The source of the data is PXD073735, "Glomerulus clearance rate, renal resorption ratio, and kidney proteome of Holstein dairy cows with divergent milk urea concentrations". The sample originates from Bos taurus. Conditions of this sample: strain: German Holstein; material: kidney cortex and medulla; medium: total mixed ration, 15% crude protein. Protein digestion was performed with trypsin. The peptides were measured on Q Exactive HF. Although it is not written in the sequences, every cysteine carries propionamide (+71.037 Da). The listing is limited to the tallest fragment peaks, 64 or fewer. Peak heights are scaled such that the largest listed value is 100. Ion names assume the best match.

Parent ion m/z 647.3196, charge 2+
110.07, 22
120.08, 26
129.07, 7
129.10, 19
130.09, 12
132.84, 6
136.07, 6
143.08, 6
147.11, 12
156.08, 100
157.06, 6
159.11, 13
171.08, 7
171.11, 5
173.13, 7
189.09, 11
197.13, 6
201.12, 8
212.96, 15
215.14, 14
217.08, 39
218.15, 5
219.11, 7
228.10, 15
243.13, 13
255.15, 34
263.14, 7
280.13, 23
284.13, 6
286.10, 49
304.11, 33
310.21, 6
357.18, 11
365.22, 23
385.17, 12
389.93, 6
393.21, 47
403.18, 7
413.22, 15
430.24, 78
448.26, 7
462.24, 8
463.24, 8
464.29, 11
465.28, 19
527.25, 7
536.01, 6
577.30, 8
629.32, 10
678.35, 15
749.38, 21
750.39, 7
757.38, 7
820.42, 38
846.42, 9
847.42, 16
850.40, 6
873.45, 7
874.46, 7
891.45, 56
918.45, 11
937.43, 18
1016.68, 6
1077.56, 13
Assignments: [(147.11, "y1 +K"), (448.26, "y3 +W(+15.99)V"), (577.30, "y4 +E"), (678.35, "y5 +T"), (749.38, "y6 +A"), (820.42, "y7 +A"), (891.45, "y8 +A"), (1077.56, "y10 +SV"), (217.08, "b2 +TD"), (304.11, "b3 +S"), (403.18, "b4 +V"), (129.10, "y1-H2O"), (130.09, "y1-NH3"), (430.24, "y3-H2O"), (286.10, "b3-H2O"), (385.17, "b4-H2O"), (527.25, "b6-H2O"), (189.09, "a2")]
Interpretation: TDSVAAATEW(+15.99)VK
Conf.: fair, 75%